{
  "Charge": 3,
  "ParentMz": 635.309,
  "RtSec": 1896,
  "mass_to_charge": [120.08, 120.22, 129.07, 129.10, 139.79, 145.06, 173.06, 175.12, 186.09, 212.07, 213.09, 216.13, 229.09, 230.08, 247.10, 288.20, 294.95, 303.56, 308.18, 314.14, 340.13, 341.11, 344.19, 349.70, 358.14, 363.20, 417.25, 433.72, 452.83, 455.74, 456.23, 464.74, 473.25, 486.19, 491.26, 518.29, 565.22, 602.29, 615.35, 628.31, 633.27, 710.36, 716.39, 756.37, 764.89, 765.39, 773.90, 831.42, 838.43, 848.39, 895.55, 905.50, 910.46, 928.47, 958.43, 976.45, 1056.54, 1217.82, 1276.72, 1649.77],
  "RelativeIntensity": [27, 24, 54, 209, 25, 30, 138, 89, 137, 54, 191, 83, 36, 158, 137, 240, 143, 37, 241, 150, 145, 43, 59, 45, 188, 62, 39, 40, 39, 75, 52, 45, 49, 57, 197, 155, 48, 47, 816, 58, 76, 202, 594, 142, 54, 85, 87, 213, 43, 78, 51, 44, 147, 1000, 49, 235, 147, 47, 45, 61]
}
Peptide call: [Gln->pyro-Glu]-QVSHPC[Carbamidomethyl]RQPDTPTELR
How sure: near certain
Matched intensity: 59% | Source protein: Maleylacetoacetate isomerase (GSTZ1, O43708) | Residues: 200-215 | Organism: Homo sapiens
Ion assignments:
- 928.47: y8+
- 615.35: y5+
- 716.39: y6+
- 308.18: y5++
- 288.20: y2+
- 976.45: b8+
- 831.42: y7+
- 213.09: internal PD
- 518.29: y4+
- 314.14: internal PDT
- 910.46: y8-H2O+
- 1056.54: y9+
- 175.12: y1+
- 848.39: b7+
- 455.74: y8-H2O++
- 456.23: y8-NH3++
- 958.43: b8-H2O+
- 349.70: y6-H2O++
- 464.74: y8++
- 417.25: y3+

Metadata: The sample was obtained from Homo sapiens. Fragmentation used: HCD.